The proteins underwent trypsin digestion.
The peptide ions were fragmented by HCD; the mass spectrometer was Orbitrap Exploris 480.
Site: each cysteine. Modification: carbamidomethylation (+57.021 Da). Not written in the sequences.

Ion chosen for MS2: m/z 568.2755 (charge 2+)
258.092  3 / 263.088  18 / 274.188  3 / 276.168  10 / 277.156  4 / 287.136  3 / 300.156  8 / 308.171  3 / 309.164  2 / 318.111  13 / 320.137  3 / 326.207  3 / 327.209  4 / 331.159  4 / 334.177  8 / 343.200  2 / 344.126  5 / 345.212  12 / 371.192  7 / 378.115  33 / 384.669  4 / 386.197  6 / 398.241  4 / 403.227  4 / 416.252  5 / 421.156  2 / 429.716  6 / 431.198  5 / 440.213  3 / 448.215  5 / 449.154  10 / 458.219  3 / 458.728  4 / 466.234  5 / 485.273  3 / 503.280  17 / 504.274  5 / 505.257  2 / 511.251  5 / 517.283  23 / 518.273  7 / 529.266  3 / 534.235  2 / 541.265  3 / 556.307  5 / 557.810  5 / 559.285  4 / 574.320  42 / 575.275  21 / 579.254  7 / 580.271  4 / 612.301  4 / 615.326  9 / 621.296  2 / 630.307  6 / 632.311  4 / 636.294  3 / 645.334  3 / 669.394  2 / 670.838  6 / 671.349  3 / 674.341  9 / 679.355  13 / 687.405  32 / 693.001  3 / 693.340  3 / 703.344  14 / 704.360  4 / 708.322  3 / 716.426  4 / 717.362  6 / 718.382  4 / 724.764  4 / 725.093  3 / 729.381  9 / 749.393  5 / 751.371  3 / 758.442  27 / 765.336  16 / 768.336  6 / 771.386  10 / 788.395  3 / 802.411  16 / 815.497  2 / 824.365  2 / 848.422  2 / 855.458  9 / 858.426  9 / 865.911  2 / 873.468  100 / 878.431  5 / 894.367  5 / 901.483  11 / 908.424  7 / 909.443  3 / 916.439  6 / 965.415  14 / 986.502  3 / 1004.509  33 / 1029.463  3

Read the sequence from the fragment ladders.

Precursor at m/z 568.2755 and 2+, hence neutral mass 1134.536 Da.

y series read C-terminus first; origin at water plus a proton (19.018):
y ion 345.212: +326.194 = a gap, left open
y ion 416.252: +71.040 = A
y ion 503.280: +87.028 = S
y ion 574.320: +71.040 = A
y ion 687.405: +113.085 = L/I
y ion 758.442: +71.037 = A
y ion 873.468: +115.026 = D
y ion 1004.509: +131.041 = M
End of the y ladder to MH+: 131.03 = M

b series | from N-terminus | start H+ (1.007):
b2 263.088: +262.081 = a gap (could be D + F, or D + M(+15.99), or M + M, in either order)
b3 378.115: +115.027 = D
b4 449.154: +71.039 = A

From these steps alone: MMDALASA[326.194 Da]. Leu and Ile weigh the same, so both are written L.

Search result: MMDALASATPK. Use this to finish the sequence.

326.194 Da is TPK, whose residues add up to 326.195.
Total: 1134.541 Da calculated, 1134.536 Da from the precursor.

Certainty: 99%
Peak labels: b2 at 263.09 | internal DAL at 300.16 | internal MDA at 318.11 | internal ASAT at 331.16 | internal ALAS at 343.20 | y3 at 345.21 | internal DALA at 371.19 | b3 at 378.12 | y4-H2O at 398.24 | y4 at 416.25 | a4 at 421.16 | internal MDAL at 431.20 | b4 at 449.15 | y5-H2O at 485.27 | y5 at 503.28 | y6-H2O at 556.31 | y6 at 574.32 | y7-H2O at 669.39 | y7 at 687.41 | y8 at 758.44 | y9-H2O at 855.46 | y9 at 873.47 | y10-H2O at 986.50 | y10 at 1004.51